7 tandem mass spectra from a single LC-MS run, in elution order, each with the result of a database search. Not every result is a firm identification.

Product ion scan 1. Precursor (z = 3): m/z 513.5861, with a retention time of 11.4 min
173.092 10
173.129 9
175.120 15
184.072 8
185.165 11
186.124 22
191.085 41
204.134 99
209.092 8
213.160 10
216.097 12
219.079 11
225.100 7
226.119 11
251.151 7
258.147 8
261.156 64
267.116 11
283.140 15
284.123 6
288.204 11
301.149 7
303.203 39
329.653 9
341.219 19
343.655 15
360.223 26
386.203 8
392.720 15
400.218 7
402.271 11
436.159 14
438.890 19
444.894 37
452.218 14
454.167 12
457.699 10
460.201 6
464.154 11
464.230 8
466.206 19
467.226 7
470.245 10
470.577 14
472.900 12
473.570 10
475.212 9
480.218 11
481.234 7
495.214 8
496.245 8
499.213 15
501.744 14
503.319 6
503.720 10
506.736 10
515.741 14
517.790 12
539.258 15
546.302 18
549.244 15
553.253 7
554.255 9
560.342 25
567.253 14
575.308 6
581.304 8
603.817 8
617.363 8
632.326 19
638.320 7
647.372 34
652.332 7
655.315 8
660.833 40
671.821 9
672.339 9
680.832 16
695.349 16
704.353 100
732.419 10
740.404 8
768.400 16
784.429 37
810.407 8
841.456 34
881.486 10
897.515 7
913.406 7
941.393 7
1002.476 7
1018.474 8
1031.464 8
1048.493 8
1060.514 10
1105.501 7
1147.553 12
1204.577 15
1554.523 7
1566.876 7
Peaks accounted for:
204.134	y2
303.203	y3
402.271	y4
503.319	y5
560.342	y6
647.372	y7
784.429	y8
392.720	y8^2+
897.515	y9
546.302	y10^2+
603.817	y11^2+
632.326	y12^2+
660.833	y13^2+
704.353	y14^2+
219.079	b2
186.124	y2-18
695.349	y14-18^2+
191.085	a2
258.147	int GTV
480.218	int GDH(cam)I
Plausible peptides:
1. MSGGDH(cam)IHSGTVVGK (low)
2. MSGGD(cam)HIHSGTVVGK (very low)
Too few site-determining ions to place the modification firmly.
Precursor neutral mass: 1537.736 Da

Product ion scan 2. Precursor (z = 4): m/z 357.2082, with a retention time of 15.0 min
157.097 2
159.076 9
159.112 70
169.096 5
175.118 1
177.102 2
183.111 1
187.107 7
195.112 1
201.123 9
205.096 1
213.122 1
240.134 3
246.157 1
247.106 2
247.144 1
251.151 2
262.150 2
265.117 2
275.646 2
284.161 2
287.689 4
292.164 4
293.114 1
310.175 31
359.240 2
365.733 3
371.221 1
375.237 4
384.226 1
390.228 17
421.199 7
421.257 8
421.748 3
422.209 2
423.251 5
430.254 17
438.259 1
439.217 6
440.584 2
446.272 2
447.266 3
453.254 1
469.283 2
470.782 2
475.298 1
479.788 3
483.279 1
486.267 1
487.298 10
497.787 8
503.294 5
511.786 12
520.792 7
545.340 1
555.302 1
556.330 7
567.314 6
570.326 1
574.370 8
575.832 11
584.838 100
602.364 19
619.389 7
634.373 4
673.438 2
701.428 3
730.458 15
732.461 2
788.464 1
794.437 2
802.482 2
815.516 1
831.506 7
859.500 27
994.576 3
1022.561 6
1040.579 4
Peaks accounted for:
310.175	y2
439.217	y3
567.314	y4
284.161	y4^2+
794.437	y7
556.330	y9^2+
371.221	y9^3+
584.838	y10^2+
390.228	y10^3+
634.373	y11^2+
423.251	y11^3+
159.076	b2
859.500	b9
430.254	b9^2+
292.164	y2-18
275.646	y4-17^2+
575.832	y10-18^2+
240.134	b3-18
831.506	a9
157.097	int VG
159.112	int SV-28
169.096	int SV-18
177.102	int GF-28
187.107	int SV
205.096	int GF
265.117	int EY-28
293.114	int EY
375.237	int GFK(me3)
446.272	int GFK(me3)A
Plausible peptides:
1. ASVGFK(me3)AGVKEYK (high)
Theoretical neutral mass: 1424.8028 Da
Precursor neutral mass: 1424.804 Da
Order not shown by the fragments: A1-S2, F5-K6, A7-V9, Y12-K13

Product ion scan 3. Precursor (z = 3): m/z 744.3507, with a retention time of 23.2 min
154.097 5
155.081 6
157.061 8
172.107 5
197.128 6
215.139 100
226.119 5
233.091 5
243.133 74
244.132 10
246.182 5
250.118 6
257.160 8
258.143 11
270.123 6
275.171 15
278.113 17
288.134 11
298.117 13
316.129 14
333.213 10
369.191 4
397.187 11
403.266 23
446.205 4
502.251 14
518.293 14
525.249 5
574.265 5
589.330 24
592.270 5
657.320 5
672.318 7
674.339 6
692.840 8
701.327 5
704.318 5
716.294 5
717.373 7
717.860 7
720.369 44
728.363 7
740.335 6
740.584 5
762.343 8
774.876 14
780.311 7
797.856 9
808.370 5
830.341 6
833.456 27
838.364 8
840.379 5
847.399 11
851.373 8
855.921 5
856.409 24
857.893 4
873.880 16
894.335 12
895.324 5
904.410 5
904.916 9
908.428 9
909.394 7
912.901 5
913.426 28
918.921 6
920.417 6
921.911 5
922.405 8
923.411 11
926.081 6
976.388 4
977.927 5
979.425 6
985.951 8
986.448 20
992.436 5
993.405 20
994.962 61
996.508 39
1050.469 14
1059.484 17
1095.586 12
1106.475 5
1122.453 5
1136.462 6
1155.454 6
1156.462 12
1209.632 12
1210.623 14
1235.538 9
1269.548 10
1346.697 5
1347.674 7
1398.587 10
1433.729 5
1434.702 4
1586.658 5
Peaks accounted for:
275.171	y2
403.266	y3
518.293	y4
589.330	y5
720.369	y6
833.456	y7
996.508	y8
1095.586	y9
1210.623	y10
1347.674	y11
674.339	y11^2+
1434.702	y12
717.860	y12^2+
774.876	y13^2+
856.409	y14^2+
913.426	y15^2+
994.962	y16^2+
1059.484	y17^2+
243.133	b2
1136.462	b9
1235.538	b10
1398.587	b11
257.160	y2-18
258.143	y2-17
847.399	y14-18^2+
904.916	y15-17^2+
985.951	y16-18^2+
986.448	y16-17^2+
1050.469	y17-18^2+
215.139	a2
250.118	int YN-28
278.113	int YN
446.205	int MADK
Plausible peptides:
1. LEYNYNSHN(deam)VYIMADKQK (high)
Theoretical neutral mass: 2230.0365 Da
Precursor neutral mass: 2230.030 Da
Order not shown by the fragments: Q17-K18

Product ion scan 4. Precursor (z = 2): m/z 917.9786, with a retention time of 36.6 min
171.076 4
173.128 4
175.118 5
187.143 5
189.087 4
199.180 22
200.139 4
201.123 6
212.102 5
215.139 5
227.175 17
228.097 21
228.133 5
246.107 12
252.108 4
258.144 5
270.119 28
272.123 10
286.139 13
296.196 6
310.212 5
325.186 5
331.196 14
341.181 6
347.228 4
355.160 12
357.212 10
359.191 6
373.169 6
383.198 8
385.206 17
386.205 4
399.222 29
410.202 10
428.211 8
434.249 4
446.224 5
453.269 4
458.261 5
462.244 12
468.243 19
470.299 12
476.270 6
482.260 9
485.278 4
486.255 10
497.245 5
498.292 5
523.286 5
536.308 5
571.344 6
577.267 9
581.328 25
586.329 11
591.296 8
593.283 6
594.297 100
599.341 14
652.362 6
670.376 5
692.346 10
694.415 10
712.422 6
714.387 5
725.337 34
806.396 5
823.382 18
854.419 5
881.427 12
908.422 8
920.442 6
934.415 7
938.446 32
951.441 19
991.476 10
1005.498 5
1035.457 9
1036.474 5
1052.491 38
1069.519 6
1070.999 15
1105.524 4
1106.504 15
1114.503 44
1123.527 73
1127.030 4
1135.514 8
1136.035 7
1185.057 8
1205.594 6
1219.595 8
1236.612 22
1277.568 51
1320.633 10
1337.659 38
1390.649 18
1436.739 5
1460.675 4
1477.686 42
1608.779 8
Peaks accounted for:
270.119	y2
383.198	y3
497.245	y4
594.297	y5
725.337	y6
881.427	y8
938.446	y9
1052.491	y10
1123.527	y11
1236.612	y12
1337.659	y13
1436.739	y14
1608.779	y16
227.175	b2
399.222	b4
498.292	b5
599.341	b6
712.422	b7
252.108	y2-18
577.267	y5-17
1035.457	y10-17
1106.504	y11-17
1219.595	y12-17
1320.633	y13-17
581.328	b6-18
694.415	b7-18
199.180	a2
470.299	a5
571.344	a6
173.128	int VT-28
187.143	int TI-28
200.139	int NI-28
201.123	int VT
212.102	int PN
215.139	int TI
228.133	int NI
272.123	int GDV
286.139	int LGD
325.186	int PNI
373.169	int GDVT
385.206	int LGDV
462.244	int PNIH
Plausible peptides:
1. LLGDVTIANGGVMPNIHN (very high)
Theoretical neutral mass: 1833.9407 Da
Precursor neutral mass: 1833.943 Da
Order not shown by the fragments: G3-D4, G11-V12, H17-N18

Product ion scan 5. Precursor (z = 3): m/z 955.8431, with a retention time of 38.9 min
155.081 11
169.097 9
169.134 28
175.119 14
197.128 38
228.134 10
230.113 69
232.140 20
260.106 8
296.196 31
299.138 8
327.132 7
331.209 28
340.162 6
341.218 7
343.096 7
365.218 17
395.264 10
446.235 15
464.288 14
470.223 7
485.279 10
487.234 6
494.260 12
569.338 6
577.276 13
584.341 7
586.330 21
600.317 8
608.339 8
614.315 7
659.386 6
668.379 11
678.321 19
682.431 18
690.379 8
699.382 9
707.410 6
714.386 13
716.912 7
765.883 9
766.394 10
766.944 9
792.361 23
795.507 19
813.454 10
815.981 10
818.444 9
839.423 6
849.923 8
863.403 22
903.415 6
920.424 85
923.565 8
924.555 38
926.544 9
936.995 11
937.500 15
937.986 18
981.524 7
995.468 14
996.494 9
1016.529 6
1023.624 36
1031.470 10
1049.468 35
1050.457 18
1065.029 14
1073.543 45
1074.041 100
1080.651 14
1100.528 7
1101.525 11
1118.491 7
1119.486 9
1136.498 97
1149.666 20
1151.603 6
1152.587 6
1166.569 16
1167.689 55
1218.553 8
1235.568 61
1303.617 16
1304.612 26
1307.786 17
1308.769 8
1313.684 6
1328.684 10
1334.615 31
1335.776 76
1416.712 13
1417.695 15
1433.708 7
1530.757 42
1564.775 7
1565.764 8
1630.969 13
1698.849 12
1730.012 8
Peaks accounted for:
175.119	y1
232.140	y2
331.209	y3
446.235	y4
577.276	y5
678.321	y6
792.361	y7
863.403	y8
920.424	y9
1049.468	y10
1136.498	y11
1235.568	y12
1433.708	y14
1530.757	y15
765.883	y15^2+
1698.849	y17
849.923	y17^2+
569.338	b5
682.431	b6
795.507	b7
924.555	b8
1023.624	b9
1080.651	b10
584.341	b11^2+
1335.776	b13
668.379	b13^2+
716.912	b14^2+
1630.969	b16
815.981	b16^2+
1730.012	b17
1031.470	y10-18
1118.491	y11-18
1119.486	y11-17
1218.553	y12-17
1149.666	b11-18
659.386	b13-18^2+
169.097	int PA
169.134	int PV-28
197.128	int PV
296.196	int PVV
365.218	int PAPV
395.264	int PVVV
464.288	int PAPVV
Plausible peptides:
1. IIRDAILQ(deam)VGSPAPVVVSEGANTMDVGR (very high)
Theoretical neutral mass: 2864.5066 Da
Precursor neutral mass: 2864.507 Da
Order not shown by the fragments: I1-A5, P12-A13

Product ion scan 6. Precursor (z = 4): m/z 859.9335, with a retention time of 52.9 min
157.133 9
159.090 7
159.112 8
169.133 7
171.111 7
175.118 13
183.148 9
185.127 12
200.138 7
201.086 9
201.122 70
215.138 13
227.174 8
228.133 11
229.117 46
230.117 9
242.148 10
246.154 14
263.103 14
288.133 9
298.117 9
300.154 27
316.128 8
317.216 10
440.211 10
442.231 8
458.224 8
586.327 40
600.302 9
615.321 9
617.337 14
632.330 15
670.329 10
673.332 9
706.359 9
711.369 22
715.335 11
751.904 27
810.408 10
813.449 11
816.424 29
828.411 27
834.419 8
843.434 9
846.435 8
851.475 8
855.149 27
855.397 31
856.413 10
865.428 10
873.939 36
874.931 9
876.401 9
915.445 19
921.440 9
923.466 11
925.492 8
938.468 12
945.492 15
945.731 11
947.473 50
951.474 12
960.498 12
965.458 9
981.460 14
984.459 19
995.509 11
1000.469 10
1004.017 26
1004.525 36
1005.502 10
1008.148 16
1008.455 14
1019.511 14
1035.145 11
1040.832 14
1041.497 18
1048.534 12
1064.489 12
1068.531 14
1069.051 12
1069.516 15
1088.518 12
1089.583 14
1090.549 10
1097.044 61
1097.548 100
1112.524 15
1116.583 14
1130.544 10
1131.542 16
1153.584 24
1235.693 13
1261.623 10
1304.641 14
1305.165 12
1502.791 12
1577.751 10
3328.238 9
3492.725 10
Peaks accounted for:
317.216	y3
159.112	y3^2+
617.337	y5
1502.791	y12
751.904	y12^2+
816.424	y13^2+
873.939	y14^2+
947.473	y15^2+
1004.017	y16^2+
1068.531	y17^2+
1097.044	y18^2+
1153.584	y19^2+
1304.641	y22^2+
229.117	b2
300.154	b3
458.224	b5
828.411	b8
915.445	b9
600.302	y5-17
865.428	y14-17^2+
938.468	y15-18^2+
995.509	y16-17^2+
1088.518	y18-17^2+
440.211	b5-18
984.459	b10-18
1112.524	b11-18
201.122	a2
157.133	int LA-28
171.111	int IG
185.127	int LA
201.086	int AE
242.148	int QL
263.103	int FD
1004.525	y16^2+ M+1
1097.548	y18^2+ M+1
Plausible peptides:
1. DLASAEQLSSQIGELFDEPQIYRIDHYLGK picked at isotope +1 (very high)
Theoretical neutral mass: 3434.6994 Da
Precursor neutral mass: 3435.705 Da (M+1 peak)
Order not shown by the fragments: D1-L2, S4-A5, E6-L8, S10-Q11, P19-D25, H26-Y27, L28-K30

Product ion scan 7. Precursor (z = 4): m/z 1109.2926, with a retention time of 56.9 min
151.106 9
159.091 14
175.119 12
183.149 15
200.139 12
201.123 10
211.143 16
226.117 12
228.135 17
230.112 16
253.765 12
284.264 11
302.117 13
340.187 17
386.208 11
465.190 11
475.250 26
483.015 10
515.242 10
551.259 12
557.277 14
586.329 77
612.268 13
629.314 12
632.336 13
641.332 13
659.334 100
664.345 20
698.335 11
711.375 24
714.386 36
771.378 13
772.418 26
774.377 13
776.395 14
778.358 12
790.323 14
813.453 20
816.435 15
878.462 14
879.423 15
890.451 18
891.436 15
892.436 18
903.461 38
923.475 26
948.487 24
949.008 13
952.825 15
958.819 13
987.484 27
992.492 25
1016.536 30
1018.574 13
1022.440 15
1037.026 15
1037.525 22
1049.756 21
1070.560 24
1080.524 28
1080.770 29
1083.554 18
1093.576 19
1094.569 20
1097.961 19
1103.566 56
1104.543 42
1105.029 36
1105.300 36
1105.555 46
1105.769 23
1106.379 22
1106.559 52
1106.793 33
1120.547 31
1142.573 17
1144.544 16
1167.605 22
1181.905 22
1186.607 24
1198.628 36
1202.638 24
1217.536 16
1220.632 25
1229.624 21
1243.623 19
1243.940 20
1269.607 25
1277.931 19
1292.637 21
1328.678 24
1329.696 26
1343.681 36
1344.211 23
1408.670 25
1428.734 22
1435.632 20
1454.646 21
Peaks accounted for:
475.250	y4
778.358	y7
891.436	y8
992.492	y9
1120.547	y10
629.314	y11^2+
948.487	y17^2+
1105.555	y30^3+
1243.623	y34^3+
1292.637	y35^3+
1080.524	y39^4+
211.143	b2
557.277	b5
890.451	b8
879.423	b16-17^2+
183.149	a2
1104.543	prec-17^4+
159.091	imm. W
892.436	y8 M+1
1080.770	y39^4+ M+1
Plausible peptides:
1. IPSC(cam)VFSVLDWAVSGRPGGC(cam)YLDLPTDVLHQTISESEAQK picked at isotope +2 (high)
Theoretical neutral mass: 4431.1515 Da
Precursor neutral mass: 4433.141 Da (M+2 peak)
Order not shown by the fragments: S3-V5, S7-V8, L9-D10, W11-D23, L24-L29, S34-S36, E37-K40

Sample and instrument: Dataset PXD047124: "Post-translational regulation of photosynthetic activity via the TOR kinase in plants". Derived from Nicotiana benthamiana. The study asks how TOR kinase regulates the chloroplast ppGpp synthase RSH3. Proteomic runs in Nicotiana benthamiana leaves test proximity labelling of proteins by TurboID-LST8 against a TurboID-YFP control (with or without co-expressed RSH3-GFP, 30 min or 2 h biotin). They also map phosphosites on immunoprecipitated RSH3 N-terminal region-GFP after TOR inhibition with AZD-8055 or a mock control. Recorded for this sample: material: leaf; treatment: vehicle (DMSO). Enzyme: trypsin. Spectra from Q Exactive, fragmentation method HCD.